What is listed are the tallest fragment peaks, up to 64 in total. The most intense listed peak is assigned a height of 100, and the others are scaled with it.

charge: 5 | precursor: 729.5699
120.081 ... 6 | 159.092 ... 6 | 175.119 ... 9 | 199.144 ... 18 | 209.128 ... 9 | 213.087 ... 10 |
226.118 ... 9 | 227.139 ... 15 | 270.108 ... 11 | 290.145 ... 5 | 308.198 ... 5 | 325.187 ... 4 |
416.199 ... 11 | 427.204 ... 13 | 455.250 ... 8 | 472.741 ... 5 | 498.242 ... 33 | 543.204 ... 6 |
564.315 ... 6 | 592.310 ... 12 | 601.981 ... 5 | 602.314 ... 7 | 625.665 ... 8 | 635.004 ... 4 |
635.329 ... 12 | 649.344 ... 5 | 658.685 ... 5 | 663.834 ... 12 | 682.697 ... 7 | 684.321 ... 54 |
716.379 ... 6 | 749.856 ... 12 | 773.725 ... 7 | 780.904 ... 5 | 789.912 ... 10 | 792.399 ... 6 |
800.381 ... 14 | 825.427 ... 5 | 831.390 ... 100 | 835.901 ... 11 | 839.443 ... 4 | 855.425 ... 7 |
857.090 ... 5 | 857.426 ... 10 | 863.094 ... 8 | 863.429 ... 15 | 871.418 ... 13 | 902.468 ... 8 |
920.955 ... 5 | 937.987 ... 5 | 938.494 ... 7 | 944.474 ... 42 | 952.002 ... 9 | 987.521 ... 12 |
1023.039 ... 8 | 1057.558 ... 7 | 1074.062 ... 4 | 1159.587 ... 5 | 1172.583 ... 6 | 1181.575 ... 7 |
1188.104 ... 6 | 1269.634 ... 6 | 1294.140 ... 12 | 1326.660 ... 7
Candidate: (+26)-VTVEHPDKLEEKFPQVAATGDGPDIIFWAHDR - 0.80
Ions assigned: 175.119 y1 | 290.145 y2 | 427.204 y3 | 498.242 y4 | 684.321 y5 | 831.390 y6 | 416.199 y6²⁺ | 944.474 y7 | 472.741 y7²⁺ | 1057.558 y8 | 1172.583 y9 | 1269.634 y10 | 635.329 y10²⁺ | 1326.660 y11 | 663.834 y11²⁺ | 749.856 y13²⁺ | 800.381 y14²⁺ | 835.901 y15²⁺ | 871.418 y16²⁺ | 920.955 y17²⁺ | 227.139 b2 | 455.250 b4 | 592.310 b5 | 716.379 b12²⁺ | 789.912 b13²⁺ | 902.468 b15²⁺ | 601.981 b15³⁺ | 952.002 b16²⁺ | 635.004 b16³⁺ | 987.521 b17²⁺ | 658.685 b17³⁺ | 1023.039 b18²⁺ | 1159.587 b21²⁺ | 1188.104 b22²⁺ | 792.399 b22³⁺ | 1294.140 b24²⁺ | 863.094 b24³⁺ | 209.128 b2-H2O | 308.198 b3-H2O | 780.904 b13-H2O²⁺ | 199.144 a2 | 564.315 a5 | 213.087 internal PD | 226.118 internal PQ | 270.108 internal DGP | 325.187 internal PQV | 120.081 Imm-F | 159.092 Imm-W | 602.314 b15³⁺ isotope | 863.429 b24³⁺ isotope

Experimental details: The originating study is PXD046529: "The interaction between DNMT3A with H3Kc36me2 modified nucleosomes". The sample was obtained from Homo sapiens. Conditions of this sample: material: recombinant DNMT3A1 (1-427) in complex with H3Kc36me2 nucleosomes; treatment: EDC/sulfo-NHS cross-linking; extract: gel bands above DNMT3A1 1-427, tryptic digest. Digestion was done with trypsin. Spectra were acquired on Orbitrap Fusion Lumos.